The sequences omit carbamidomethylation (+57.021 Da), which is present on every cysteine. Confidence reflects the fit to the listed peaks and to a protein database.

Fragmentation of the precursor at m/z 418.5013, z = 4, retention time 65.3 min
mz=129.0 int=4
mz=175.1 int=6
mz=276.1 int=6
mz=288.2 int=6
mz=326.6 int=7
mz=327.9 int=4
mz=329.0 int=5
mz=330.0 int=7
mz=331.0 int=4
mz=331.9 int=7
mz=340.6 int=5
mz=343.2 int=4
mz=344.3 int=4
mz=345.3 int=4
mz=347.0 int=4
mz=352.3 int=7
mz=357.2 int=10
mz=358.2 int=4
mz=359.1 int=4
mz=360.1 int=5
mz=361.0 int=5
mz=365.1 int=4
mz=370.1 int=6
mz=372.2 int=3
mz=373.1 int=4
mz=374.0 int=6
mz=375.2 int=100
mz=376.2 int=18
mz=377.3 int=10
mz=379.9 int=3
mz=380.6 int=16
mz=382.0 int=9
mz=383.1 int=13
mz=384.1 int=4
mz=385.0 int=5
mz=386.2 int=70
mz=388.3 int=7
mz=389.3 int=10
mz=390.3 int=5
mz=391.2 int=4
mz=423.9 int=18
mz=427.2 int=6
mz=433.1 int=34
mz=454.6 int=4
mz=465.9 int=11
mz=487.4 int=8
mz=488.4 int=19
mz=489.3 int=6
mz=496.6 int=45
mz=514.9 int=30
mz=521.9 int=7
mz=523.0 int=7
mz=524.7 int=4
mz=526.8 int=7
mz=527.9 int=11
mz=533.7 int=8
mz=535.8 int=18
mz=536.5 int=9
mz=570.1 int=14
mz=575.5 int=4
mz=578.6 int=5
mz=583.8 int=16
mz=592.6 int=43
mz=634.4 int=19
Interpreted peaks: y1+ = 175.1 | y2+ = 288.2 | y3-H2O+ = 357.2 | y3+ = 375.2 | y3+ isotope = 376.2 | b6++ = 389.3 | b10+++ = 433.1 | y11+++ = 465.9 | y4+ = 488.4 | y4+ isotope = 489.3 | y8++ = 496.6 | y12+++ = 514.9 | b8++ = 535.8 | y9++ = 570.1 | b9++ = 592.6 | y10++ = 634.4
Best hit: [Acetyl]-SFKKFPRHLLSIR
Estimated confidence: 99%
Error: -1.2 ppm
Matched intensity: 51%
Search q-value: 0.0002
From protein: Ornithine carbamoyltransferase, mitochondrial (arg3, P31317)
Position in protein: 2-14
Taxon: Schizosaccharomyces pombe
Measured neutral mass: 1669.976 Da
Stretches of unproven order: R7-H8

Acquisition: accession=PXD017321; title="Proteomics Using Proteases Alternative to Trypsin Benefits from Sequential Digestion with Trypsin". organism=Schizosaccharomyces pombe OY26. Recorded with CID fragmentation (instrument: LTQ Orbitrap Elite). MS2 resolution: low (0.5 m/z tolerance).